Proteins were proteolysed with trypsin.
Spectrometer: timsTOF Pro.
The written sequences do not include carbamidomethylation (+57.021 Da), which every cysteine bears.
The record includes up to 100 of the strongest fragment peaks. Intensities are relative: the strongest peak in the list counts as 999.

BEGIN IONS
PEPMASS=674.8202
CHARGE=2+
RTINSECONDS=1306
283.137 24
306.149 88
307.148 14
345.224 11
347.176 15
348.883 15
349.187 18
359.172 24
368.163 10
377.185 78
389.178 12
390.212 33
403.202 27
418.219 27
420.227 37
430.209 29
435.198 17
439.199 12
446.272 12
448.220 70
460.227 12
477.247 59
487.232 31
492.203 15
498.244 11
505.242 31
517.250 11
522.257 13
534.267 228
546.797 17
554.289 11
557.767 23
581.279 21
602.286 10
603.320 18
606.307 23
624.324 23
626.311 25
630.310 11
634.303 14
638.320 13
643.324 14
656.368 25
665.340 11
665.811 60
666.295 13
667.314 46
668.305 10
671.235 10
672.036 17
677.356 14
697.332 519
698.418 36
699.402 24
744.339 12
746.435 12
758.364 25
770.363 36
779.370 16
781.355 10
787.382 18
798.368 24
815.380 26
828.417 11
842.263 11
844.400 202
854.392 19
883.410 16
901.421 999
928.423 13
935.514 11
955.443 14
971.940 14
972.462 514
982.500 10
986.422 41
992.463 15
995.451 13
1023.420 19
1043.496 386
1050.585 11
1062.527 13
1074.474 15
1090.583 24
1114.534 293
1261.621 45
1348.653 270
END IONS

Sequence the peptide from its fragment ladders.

Precursor m/z = 674.8202, charge = 2+, neutral mass = 1347.626 Da.

In the y series, reading runs from the C-terminus and begins at water plus a proton (19.018):
y 420.227: +401.209 = an unread stretch
y 477.247: +57.020 = G
y 534.267: +57.020 = G
y 697.332: +163.065 = Y
y 844.400: +147.068 = F
y 901.421: +57.021 = G
y 972.462: +71.041 = A
y 1043.496: +71.034 = A
y 1114.534: +71.038 = A
y 1261.621: +147.087 = F
The last y ion falls 87.01 short of MH+, which corresponds to S

b ions, from the N-terminus, starting at a proton (1.007):
b 306.149: +305.142 = an unread stretch
b 377.185: +71.036 = A
b 448.220: +71.035 = A
b 505.242: +57.022 = G
b 815.380: +310.138 = a gap consistent with F + Y

Together the steps give SFAAAGFYGG{401.209}, with each open stretch written as its mass.

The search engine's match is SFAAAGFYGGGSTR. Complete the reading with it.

401.209 Da is GSTR, whose residues add up to 401.202.
Calculated mass 1347.621 Da; observed 1347.626 Da.

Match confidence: very strong, 99%
Ions assigned: 306.149 [b(3)], 347.176 [internal AAGF], 349.187 [a(4)], 359.172 [b(4)-H2O], 368.163 [internal GFY], 377.185 [b(4)], 403.202 [y(4)-NH3], 420.227 [y(4)], 430.209 [b(5)-H2O], 439.199 [internal AGFY], 448.220 [b(5)], 460.227 [y(5)-NH3], 477.247 [y(5)], 487.232 [b(6)-H2O], 505.242 [b(6)], 517.250 [y(6)-NH3], 522.257 [y(11)++], 534.267 [y(6)], 557.767 [y(12)++], 634.303 [b(7)-H2O], 665.811 [precursor-H2O++], 697.332 [y(7)], 787.382 [a(8)], 815.380 [b(8)], 844.400 [y(8)], 854.392 [b(9)-H2O], 883.410 [y(9)-H2O], 901.421 [y(9)], 955.443 [y(10)-NH3], 972.462 [y(10)], 1043.496 [y(11)], 1114.534 [y(12)], 1261.621 [y(13)]